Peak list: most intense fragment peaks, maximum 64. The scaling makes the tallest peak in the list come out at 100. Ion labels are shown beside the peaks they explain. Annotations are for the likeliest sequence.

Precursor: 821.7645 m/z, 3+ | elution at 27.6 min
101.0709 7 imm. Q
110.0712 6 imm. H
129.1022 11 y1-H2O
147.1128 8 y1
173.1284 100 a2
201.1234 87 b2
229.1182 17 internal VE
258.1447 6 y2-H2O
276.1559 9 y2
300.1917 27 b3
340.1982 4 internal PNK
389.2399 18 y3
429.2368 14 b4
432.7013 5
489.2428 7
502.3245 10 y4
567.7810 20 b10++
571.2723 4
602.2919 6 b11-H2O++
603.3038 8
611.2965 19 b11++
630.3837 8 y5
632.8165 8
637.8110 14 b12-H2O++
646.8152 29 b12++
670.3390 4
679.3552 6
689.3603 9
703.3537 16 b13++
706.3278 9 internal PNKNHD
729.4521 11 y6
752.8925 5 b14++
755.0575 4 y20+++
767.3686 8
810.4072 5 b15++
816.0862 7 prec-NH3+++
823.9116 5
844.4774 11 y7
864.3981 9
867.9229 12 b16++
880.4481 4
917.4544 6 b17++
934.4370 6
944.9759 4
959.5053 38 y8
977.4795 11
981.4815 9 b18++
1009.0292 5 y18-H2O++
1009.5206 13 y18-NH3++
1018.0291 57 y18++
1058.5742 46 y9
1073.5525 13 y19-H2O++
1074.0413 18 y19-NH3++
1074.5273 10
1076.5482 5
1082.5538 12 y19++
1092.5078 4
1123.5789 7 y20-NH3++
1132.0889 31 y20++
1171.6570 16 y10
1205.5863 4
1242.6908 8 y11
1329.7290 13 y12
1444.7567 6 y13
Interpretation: TVVEPNKNHDSAIVDDVQILEK
Posterior probability: 0.99
Other possibilities: n/a
Mods: none; Theoretical neutral mass: 2462.2653 Da; Protein match: Uncharacterized protein (Amuc_1144, B2UR85); Residues: 23-44; Protein's organism: Akkermansia muciniphila; Precursor neutral mass: 2462.272 Da; Order taken from the database: T1-V2, P5-H9

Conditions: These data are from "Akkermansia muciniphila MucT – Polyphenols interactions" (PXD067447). Biological source: Akkermansia muciniphila ATCC BAA-835. Experimental condition: strain: MucT (ATCC BAA-835); material: cells; medium: basal medium; treatment: vehicle control; time: 12 h. Proteolytic enzyme: trypsin. Precursors were fragmented using HCD; instrument: Orbitrap Exploris 480.